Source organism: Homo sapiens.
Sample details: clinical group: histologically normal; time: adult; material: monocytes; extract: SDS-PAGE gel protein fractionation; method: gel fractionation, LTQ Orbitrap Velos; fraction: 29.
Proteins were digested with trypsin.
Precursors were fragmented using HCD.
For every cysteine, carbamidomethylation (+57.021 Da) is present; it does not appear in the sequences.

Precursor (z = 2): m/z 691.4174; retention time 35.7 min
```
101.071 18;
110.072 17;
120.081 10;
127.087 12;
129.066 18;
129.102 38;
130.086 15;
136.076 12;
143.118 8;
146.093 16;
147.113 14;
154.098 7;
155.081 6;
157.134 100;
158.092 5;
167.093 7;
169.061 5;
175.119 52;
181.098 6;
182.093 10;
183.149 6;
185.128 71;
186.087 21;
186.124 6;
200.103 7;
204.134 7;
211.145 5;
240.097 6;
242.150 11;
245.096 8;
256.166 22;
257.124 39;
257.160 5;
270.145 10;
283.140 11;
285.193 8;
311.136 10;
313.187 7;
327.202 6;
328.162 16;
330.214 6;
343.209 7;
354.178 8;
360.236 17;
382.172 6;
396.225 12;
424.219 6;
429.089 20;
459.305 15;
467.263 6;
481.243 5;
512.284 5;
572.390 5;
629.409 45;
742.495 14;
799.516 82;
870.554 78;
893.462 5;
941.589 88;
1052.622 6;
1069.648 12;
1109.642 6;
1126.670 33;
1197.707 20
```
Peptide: ALAGQAAGLGLVGKR
Probability correct: 0.99
Modified residues: none | Elemental formula: C60H108N20O17 | Error: +0.1 ppm | Backbone bonds with an ion: 12 of 14 | Source protein: Leukotriene B4 receptor 1 (LTB4R, Q15722) | Position in protein: 248-262 | Taxon: Homo sapiens | Residues the ladder does not order: A1-L2, G13-K14
Peak identities: 101.07 is Q immonium, 129.07 is internal AG, 157.13 is a2, 158.09 is y1-NH3, 175.12 is y1, 185.13 is b2, 186.09 is internal GQ, 186.12 is internal GK, 200.10 is internal QA, 242.15 is internal LAG, 256.17 is b3, 257.12 is internal AGQ, 285.19 is a4, 313.19 is b4, 327.20 is internal GLVG, 328.16 is internal AGQA, 343.21 is y3-NH3, 360.24 is y3, 424.22 is b5-NH3, 459.31 is y4, 512.28 is b6, 572.39 is y5, 629.41 is y6, 742.50 is y7, 799.52 is y8, 870.55 is y9, 941.59 is y10, 1052.62 is y11-NH3, 1069.65 is y11, 1109.64 is y12-NH3, 1126.67 is y12, 1197.71 is y13